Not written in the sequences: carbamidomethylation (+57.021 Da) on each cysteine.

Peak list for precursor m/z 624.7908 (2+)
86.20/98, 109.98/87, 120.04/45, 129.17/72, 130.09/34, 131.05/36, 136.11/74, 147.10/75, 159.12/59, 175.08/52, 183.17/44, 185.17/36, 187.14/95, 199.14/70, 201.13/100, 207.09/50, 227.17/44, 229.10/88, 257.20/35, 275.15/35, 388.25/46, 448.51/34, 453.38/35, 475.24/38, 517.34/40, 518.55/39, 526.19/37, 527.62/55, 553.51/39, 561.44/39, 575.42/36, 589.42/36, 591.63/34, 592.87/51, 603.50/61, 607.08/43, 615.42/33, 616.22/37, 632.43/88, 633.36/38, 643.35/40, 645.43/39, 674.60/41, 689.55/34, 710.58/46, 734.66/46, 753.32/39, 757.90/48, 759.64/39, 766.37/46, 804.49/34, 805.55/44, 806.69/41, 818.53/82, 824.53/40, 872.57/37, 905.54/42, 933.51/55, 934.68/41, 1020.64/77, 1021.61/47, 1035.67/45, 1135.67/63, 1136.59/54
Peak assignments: y1+ = 147.10; y2+ = 275.15; y3+ = 388.25; y4+ = 517.34; y5+ = 632.43; y6+ = 818.53; y7+ = 933.51; y8+ = 1020.64; y9+ = 1135.67; b2+ = 229.10; y1-H2O+ = 129.17; a2+ = 201.13; precursor-H2O++ = 616.22; immonium W = 159.12; y5+ 13C = 633.36; y7+ 13C = 934.68; y8+ 13C = 1021.61; y9+ 13C = 1136.59
Proposed peptide: LDSDWDELQK, 0.99
PTMs: none
Monoisotopic mass: 1247.5670 Da
Explained intensity: 34%
Backbone bonds with an ion: 9 of 9
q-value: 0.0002
Order not shown by the fragments: none

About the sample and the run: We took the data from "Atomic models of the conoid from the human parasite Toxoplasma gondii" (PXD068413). The sample was sourced from Toxoplasma gondii. Proteolysis was carried out with trypsin. The measurements were made on Orbitrap Eclipse. Expect fragment mass errors of up to 0.5 m/z.